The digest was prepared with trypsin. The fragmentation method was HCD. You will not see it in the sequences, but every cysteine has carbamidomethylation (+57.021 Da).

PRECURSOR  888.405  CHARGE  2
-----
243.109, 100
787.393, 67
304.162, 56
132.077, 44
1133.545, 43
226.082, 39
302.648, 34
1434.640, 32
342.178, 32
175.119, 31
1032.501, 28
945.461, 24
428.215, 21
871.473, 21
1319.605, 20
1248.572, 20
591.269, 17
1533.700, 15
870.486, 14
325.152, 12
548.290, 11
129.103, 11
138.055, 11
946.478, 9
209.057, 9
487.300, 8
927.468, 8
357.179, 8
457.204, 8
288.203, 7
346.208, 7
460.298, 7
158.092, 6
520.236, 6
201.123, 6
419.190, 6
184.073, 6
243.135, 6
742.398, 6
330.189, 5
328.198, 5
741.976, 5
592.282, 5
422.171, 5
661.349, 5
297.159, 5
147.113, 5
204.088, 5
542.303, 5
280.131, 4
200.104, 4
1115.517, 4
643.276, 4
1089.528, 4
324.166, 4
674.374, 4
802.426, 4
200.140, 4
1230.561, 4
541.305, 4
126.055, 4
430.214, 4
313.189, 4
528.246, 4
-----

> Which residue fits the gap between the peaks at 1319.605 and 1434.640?
The two peaks differ by 115.035; this matches aspartate (D), residue mass 115.027.

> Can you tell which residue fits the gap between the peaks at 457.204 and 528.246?
Observed difference: 71.042. Matching residue: alanine (A). Residue mass: 71.037.

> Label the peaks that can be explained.
175.119 is y1, 304.162 is y2, 419.190 is y3, 520.236 is y4, 591.269 is y5, 787.393 is y7, 945.461 is y9, 1032.501 is y10, 1133.545 is y11, 1248.572 is y12, 1319.605 is y13, 1434.640 is y14, 1533.700 is y15, 243.109 is b2, 342.178 is b3, 457.204 is b4, 528.246 is b5, 643.276 is b6, 158.092 is y1-NH3, 927.468 is y9-H2O, 1230.561 is y12-H2O, 226.082 is b2-NH3, 324.166 is b3-H2O, 325.152 is b3-NH3

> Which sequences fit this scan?
NQVDADTSGTPVATDER
How sure: 99%